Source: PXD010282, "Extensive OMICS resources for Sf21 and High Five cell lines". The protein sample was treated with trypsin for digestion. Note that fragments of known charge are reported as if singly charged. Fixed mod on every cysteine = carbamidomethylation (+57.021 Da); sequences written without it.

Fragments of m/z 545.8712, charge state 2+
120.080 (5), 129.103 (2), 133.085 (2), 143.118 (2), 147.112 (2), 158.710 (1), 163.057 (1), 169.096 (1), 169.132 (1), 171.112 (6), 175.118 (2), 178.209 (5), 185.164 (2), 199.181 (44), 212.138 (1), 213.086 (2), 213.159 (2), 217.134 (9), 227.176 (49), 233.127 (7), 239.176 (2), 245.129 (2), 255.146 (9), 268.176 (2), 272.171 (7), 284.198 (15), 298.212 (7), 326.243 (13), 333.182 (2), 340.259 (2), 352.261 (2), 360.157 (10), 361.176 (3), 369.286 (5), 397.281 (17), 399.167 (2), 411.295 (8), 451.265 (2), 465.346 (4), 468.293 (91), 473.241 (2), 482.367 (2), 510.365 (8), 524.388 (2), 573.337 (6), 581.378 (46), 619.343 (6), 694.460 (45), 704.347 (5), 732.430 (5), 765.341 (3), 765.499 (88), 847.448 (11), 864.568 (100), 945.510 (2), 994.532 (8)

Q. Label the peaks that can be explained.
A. 175.118 y1 +R | 272.171 y2 +P | 468.293 y4 +PV | 581.378 y5 +L | 694.460 y6 +L | 765.499 y7 +A | 864.568 y8 +V | 227.176 b2 +LL | 326.243 b3 +V | 397.281 b4 +A | 510.365 b5 +L | 255.146 y2-NH3 | 451.265 y4-NH3 | 199.181 a2 | 369.286 a4 | 482.367 a5 | 143.118 internal VA-CO | 171.112 internal VA | 185.164 internal LV-CO | 213.159 internal LV | 284.198 internal LVA | 298.212 internal ALL

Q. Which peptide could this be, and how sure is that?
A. LLVALLPVPR
Confidence: almost certain

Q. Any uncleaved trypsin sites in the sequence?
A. It has none.

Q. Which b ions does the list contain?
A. b2, b3, b4 and b5.

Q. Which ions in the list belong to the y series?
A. y1, y2, y4, y5, y6, y7 and y8.